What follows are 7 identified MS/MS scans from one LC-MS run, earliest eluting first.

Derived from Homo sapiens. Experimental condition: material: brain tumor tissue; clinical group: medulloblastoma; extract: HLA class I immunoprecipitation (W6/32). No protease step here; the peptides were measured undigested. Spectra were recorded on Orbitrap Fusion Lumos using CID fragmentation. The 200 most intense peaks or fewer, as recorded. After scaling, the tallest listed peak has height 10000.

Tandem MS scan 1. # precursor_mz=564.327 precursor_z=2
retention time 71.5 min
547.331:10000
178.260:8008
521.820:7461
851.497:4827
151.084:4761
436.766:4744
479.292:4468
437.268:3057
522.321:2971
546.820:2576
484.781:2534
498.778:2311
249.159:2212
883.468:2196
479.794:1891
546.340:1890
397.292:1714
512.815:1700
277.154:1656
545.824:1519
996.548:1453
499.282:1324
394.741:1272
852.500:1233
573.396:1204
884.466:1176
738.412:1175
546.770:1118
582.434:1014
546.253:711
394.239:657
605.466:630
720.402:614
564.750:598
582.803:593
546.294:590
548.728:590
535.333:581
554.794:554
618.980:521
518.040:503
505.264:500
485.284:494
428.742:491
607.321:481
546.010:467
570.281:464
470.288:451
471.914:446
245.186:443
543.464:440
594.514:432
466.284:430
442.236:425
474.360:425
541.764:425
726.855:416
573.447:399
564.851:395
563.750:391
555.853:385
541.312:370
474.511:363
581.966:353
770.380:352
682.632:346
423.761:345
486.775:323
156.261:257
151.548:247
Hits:
* YLLDQHILI, probability 0.99
Modified residues: none
Fragment matches: 245.186 y2, 738.412 y6, 851.497 y7, 277.154 b2, 505.264 b4, 770.380 b6, 883.468 b7, 442.236 b7 2+, 996.548 b8, 498.778 b8 2+, 720.402 y6-H2O, 249.159 a2, 499.282 b8 2+ M+1, 852.500 y7 M+1, 884.466 b7 M+1

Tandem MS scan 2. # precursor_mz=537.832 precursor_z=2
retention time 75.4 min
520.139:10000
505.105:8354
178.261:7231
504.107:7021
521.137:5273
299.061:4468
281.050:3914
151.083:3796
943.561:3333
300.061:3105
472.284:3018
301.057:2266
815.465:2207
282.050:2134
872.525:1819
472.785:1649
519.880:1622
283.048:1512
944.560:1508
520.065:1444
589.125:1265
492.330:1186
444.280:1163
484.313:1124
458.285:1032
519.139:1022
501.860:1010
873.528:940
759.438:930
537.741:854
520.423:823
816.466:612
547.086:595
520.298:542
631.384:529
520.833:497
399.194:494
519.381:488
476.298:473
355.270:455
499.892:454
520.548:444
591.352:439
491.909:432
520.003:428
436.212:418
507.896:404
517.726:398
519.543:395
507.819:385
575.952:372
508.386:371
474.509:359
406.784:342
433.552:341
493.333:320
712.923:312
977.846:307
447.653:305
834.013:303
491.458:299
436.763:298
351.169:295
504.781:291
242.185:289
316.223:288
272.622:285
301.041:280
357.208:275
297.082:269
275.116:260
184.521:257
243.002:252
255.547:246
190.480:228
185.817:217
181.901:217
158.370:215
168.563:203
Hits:
* KLLEFQLAL, probability 0.99
Modified residues: none
Fragment matches: 316.223 y3, 444.280 y4, 591.352 y5, 242.185 b2, 355.270 b3, 484.313 b4, 631.384 b5, 759.438 b6, 872.525 b7, 436.763 b7 2+, 943.561 b8, 472.284 b8 2+, 815.465 y7-H2O, 472.785 b8 2+ M+1, 816.466 y7-H2O M+1, 873.528 b7 M+1, 944.560 b8 M+1

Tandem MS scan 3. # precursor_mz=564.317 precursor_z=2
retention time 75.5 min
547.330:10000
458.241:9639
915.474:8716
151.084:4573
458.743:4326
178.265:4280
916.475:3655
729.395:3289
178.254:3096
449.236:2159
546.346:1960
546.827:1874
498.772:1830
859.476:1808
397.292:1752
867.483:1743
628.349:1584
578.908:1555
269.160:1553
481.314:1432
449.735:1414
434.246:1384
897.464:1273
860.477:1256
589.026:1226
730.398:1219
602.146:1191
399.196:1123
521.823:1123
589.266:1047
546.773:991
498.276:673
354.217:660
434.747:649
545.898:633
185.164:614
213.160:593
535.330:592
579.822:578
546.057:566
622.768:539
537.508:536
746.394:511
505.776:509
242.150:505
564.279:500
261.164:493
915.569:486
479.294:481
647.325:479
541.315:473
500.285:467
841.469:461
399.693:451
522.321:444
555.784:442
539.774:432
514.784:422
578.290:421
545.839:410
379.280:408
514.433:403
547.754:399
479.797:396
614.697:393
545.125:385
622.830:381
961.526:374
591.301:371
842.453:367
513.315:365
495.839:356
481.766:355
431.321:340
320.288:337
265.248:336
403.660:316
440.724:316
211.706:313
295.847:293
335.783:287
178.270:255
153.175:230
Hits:
* VLWTM(+15.99)VIHI, probability 0.99
Modified residues: oxidation on M5
Fragment matches: 269.160 y2, 481.314 y4, 628.349 y5, 729.395 y6, 915.474 y7, 458.241 y7 2+, 514.784 y8 2+, 213.160 b2, 500.285 b4, 647.325 b5, 746.394 b6, 859.476 b7, 498.772 b8 2+, 897.464 y7-H2O, 449.236 y7-H2O 2+, 505.776 y8-H2O 2+, 841.469 b7-H2O, 185.164 a2, 449.735 y7-H2O 2+ M+1, 458.743 y7 2+ M+1, 730.398 y6 M+1, 860.477 b7 M+1, 916.475 y7 M+1

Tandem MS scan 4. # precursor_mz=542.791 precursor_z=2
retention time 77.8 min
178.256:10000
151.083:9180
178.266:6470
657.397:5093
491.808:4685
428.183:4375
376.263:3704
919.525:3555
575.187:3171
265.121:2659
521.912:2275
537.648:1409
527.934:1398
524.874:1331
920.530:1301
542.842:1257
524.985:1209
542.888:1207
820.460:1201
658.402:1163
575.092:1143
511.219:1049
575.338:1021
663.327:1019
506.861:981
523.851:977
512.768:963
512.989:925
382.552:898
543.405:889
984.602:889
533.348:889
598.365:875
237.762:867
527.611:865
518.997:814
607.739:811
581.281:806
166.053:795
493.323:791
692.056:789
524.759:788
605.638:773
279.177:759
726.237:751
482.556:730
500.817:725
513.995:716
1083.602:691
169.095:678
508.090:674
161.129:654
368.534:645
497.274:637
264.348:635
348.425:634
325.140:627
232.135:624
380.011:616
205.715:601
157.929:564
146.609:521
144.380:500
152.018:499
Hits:
* FPTVVIYVM(+15.99), probability 0.90
Modified residues: oxidation on M9
Fragment matches: 166.053 y1, 265.121 y2, 428.183 y3, 657.397 b6, 820.460 b7, 919.525 b8, 658.402 b6 M+1, 920.530 b8 M+1

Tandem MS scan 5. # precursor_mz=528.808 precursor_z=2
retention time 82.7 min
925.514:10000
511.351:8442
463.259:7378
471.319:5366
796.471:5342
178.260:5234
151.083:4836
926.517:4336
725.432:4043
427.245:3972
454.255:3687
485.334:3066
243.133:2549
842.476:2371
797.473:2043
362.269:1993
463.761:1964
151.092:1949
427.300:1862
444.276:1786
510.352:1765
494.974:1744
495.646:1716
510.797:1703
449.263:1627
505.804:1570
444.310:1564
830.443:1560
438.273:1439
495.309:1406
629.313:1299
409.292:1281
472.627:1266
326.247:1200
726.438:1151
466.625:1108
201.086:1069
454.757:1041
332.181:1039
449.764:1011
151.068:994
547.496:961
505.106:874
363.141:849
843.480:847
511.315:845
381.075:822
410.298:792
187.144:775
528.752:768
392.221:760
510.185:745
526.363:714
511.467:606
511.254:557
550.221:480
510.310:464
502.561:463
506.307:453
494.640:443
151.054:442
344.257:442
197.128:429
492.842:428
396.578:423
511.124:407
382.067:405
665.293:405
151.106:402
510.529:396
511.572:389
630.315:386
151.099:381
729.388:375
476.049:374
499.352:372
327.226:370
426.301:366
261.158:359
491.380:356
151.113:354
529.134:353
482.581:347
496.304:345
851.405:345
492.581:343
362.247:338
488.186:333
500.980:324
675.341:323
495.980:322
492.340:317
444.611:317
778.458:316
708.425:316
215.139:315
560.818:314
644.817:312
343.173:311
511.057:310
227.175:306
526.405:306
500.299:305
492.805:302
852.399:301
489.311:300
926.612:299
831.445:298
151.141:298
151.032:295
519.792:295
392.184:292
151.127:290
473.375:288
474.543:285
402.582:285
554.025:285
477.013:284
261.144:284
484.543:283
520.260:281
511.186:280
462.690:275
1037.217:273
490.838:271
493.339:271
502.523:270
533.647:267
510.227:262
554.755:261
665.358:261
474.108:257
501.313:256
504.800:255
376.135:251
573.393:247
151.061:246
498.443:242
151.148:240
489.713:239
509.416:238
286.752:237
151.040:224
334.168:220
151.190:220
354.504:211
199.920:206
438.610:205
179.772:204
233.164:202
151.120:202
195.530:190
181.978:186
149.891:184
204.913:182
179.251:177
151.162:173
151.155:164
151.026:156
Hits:
* TLLHFLAEL, probability 0.99
Modified residues: none
Fragment matches: 261.144 y2, 332.181 y3, 729.388 y6, 842.476 y7, 215.139 b2, 725.432 b6, 796.471 b7, 925.514 b8, 463.259 b8 2+, 243.133 y2-H2O, 197.128 b2-H2O, 778.458 b7-H2O, 454.255 b8-H2O 2+, 187.144 a2, 454.757 b8-H2O 2+ M+1, 463.761 b8 2+ M+1, 726.438 b6 M+1, 797.473 b7 M+1, 843.480 y7 M+1, 926.517 b8 M+1

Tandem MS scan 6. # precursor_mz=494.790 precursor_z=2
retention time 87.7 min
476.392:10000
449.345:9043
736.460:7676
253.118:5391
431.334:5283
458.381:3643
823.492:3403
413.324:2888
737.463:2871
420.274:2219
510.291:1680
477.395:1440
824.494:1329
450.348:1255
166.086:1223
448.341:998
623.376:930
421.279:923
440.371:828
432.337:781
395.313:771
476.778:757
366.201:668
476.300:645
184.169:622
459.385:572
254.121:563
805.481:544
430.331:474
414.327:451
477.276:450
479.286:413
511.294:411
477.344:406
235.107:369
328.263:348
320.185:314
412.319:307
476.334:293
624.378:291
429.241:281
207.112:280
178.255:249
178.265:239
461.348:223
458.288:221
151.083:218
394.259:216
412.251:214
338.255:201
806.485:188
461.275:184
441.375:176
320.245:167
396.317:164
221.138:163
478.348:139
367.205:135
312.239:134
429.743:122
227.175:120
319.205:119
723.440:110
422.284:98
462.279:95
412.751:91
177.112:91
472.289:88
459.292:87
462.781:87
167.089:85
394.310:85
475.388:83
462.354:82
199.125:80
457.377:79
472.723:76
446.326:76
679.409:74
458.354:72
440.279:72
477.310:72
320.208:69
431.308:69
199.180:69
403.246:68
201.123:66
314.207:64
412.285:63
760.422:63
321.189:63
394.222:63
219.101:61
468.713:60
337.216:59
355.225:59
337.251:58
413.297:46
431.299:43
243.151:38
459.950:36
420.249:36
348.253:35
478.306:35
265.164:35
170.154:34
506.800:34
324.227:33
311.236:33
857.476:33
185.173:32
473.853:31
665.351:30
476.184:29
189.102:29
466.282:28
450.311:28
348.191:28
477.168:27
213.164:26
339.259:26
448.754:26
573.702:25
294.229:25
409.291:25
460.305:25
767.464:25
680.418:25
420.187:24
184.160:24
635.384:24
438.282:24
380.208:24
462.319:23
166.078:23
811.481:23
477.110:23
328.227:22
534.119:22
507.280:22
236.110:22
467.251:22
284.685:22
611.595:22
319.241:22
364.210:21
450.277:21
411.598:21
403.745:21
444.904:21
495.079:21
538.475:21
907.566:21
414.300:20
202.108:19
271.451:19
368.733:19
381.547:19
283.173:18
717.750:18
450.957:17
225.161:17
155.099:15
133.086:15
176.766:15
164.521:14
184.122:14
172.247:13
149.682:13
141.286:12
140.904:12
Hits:
* IPLGEIISF, probability 0.99
Modified residues: none
Fragment matches: 166.086 y1, 253.118 y2, 366.201 y3, 479.286 y4, 665.351 y6, 324.227 b3, 510.291 b5, 623.376 b6, 736.460 b7, 823.492 b8, 235.107 y2-H2O, 348.191 y3-H2O, 461.275 y4-H2O, 760.422 y7-H2O, 857.476 y8-H2O, 805.481 b8-H2O, 314.207 int(IIS), 167.089 y1 M+1, 236.110 y2-H2O M+1, 254.121 y2 M+1, 367.205 y3 M+1, 462.279 y4-H2O M+1, 511.294 b5 M+1, 624.378 b6 M+1, 737.463 b7 M+1, 806.485 b8-H2O M+1, 824.494 b8 M+1

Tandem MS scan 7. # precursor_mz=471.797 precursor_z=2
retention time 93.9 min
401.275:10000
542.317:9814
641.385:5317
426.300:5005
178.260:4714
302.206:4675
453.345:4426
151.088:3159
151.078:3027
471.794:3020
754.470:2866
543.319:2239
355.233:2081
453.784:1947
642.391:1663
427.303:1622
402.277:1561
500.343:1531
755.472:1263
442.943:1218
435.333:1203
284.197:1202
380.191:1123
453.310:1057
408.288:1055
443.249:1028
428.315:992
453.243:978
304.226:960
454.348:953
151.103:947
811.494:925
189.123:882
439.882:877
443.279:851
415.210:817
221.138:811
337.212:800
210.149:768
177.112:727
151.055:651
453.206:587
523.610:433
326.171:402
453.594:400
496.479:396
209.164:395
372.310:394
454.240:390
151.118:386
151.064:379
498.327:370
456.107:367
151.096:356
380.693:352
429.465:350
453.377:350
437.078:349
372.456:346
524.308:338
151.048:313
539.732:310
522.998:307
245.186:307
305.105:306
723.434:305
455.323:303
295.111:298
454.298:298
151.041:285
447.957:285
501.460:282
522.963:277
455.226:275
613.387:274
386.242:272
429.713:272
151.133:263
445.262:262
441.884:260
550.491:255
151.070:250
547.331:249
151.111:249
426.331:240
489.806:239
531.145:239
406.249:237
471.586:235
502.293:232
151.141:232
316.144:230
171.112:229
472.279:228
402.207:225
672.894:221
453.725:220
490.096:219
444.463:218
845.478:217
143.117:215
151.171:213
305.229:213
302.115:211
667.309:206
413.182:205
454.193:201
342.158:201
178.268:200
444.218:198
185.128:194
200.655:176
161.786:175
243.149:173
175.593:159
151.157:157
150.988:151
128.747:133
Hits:
* SLIEVVIGL, probability 0.99
Modified residues: none
Fragment matches: 189.123 y2, 302.206 y3, 401.275 y4, 500.343 y5, 443.249 b4, 542.317 b5, 641.385 b6, 754.470 b7, 811.494 b8, 171.112 y2-H2O, 284.197 y3-H2O, 524.308 b5-H2O, 613.387 a6, 471.794 precursor 2+, 402.277 y4 M+1, 543.319 b5 M+1, 642.391 b6 M+1, 755.472 b7 M+1